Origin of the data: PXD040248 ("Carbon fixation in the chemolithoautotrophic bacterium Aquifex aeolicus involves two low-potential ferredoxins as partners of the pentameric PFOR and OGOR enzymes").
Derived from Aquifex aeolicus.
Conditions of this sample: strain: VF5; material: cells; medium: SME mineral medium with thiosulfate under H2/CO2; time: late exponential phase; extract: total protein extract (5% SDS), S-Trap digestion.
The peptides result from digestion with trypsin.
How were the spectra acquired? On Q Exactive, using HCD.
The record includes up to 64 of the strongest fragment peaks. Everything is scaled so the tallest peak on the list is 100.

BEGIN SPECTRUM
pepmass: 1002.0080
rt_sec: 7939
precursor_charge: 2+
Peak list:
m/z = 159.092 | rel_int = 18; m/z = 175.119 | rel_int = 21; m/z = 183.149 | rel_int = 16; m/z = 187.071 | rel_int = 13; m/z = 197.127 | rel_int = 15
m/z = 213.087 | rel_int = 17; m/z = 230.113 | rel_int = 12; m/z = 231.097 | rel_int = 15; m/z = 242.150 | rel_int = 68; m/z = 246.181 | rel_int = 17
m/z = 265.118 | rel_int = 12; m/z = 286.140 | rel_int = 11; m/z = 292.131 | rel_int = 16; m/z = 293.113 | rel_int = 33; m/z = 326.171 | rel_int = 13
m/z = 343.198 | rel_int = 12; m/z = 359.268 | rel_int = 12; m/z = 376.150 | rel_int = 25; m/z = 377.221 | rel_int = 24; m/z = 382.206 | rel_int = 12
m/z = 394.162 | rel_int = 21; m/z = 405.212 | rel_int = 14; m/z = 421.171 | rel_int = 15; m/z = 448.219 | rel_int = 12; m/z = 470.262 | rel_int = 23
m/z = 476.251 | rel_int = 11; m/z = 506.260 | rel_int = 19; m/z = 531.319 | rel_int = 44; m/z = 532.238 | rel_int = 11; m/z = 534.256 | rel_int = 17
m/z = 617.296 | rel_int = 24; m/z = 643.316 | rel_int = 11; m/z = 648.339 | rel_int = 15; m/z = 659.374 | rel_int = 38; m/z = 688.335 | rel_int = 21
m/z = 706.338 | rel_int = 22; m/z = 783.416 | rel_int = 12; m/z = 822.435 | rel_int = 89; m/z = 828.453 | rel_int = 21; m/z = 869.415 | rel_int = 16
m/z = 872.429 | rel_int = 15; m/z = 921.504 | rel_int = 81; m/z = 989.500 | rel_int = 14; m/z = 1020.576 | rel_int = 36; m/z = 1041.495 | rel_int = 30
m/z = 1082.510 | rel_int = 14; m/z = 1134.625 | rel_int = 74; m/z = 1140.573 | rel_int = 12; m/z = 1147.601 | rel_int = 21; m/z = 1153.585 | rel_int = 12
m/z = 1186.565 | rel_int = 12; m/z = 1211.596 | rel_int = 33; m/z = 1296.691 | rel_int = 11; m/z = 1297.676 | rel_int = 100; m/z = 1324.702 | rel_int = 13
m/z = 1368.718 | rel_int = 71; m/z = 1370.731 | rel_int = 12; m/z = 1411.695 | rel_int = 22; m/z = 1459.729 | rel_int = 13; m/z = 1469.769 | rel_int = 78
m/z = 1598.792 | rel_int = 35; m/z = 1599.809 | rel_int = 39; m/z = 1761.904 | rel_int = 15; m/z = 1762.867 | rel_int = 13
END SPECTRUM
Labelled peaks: {"246.181": "y2 +VK", "359.268": "y3 +I", "531.319": "y5 +GD", "659.374": "y6 +Q", "822.435": "y7 +Y", "921.504": "y8 +V", "1020.576": "y9 +V", "1134.625": "y10 +N", "1297.676": "y11 +Y", "1368.718": "y12 +A", "1469.769": "y13 +T", "1598.792": "y14 +E", "1761.904": "y15 +Y", "242.150": "b3 +AGI", "405.212": "b4 +Y", "534.256": "b5 +E", "706.338": "b7 +TA", "869.415": "b8 +Y", "1082.510": "b10 +NV", "872.429": "y15-H2O²⁺", "617.296": "b6-H2O", "688.335": "b7-H2O", "377.221": "a4", "506.260": "a5", "213.087": "internal ET-H2O", "231.097": "internal ET", "265.118": "internal YE-CO", "286.140": "internal GDI", "292.131": "internal YQ", "293.113": "internal YE", "376.150": "internal YET-H2O", "394.162": "internal YET", "448.219": "internal AYNV", "476.251": "internal YNVV"}
Rank 1: AGIYETAYNVVYQGDIVK
Est. probability: 0.99
Alternatives: none
Modified residues: none | Elemental formula: C92H139N21O29 | Calculated mass: 2002.0048 Da | Backbone bonds with an ion: 13 of 17 | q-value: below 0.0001 | Protein: Chromosome partition protein Smc (smc, O66878) | Protein positions: 133-150 | Precursor neutral mass: 2002.001 Da | Stretches of unproven order: A1-I3, G14-D15, V17-K18